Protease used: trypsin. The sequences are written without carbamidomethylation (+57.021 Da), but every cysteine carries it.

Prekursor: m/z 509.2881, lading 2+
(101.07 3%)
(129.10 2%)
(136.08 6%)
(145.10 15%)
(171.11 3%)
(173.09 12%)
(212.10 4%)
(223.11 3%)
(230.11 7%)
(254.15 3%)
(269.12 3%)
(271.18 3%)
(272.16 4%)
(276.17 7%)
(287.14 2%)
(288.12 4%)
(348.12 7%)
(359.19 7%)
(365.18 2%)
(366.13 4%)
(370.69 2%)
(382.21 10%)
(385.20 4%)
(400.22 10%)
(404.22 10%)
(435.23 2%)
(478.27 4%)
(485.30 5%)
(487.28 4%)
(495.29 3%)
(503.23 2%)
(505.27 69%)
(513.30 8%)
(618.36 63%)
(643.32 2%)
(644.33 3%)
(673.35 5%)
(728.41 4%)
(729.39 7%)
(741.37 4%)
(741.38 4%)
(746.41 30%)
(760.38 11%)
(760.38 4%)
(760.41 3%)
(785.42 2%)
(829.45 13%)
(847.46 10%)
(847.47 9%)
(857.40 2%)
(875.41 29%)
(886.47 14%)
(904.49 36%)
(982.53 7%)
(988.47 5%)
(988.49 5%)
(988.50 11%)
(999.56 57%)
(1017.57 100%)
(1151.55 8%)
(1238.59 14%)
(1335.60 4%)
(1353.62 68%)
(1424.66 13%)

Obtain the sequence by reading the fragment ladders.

The uncharged mass of the precursor at m/z 509.2881 (2+) is 1016.562 Da.

Stepping through the y ions from the C-terminus, beginning from water plus a proton (19.018):
y2 276.17: +257.15 = perhaps E + K, or R + T (order unknown)
y3 404.22: +128.05 = Q
y4 505.27: +101.05 = T
y5 618.36: +113.09 = L/I
y6 746.41: +128.05 = Q
y7 847.46: +101.05 = T
y8 904.49: +57.03 = G
The last y ion falls 113.08 short of MH+, which corresponds to L/I

b ions read from the N-terminal end; the starting point is a proton (1.007):
b2 171.11: +170.10 = perhaps A + V, or G + L/I (order unknown)
b3 272.16: +101.05 = T
b4 400.22: +128.06 = Q
b5 513.30: +113.08 = L/I

Together the steps give LGTQLTQ[257.15], with each open stretch written as its mass. L stands for leucine or isoleucine, which have the same mass.

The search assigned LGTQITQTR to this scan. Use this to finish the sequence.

257.15: TR, 257.149 by calculation
Its calculated mass is 1016.561 Da, and the precursor gives 1016.562.

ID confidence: almost certain, 99%
Annotated peaks:
- 276.17: y2
- 404.22: y3
- 505.27: y4
- 618.36: y5
- 746.41: y6
- 847.46: y7
- 904.49: y8
- 171.11: b2
- 272.16: b3
- 400.22: b4
- 513.30: b5
- 728.41: y6-H2O
- 729.39: y6-NH3
- 829.45: y7-H2O
- 886.47: y8-H2O
- 254.15: b3-H2O
- 382.21: b4-H2O
- 495.29: b5-H2O
- 485.30: a5
- 1017.57: parent
- 269.12: int. GTQ-H2O
- 287.14: int. GTQ
- 101.07: Q immonium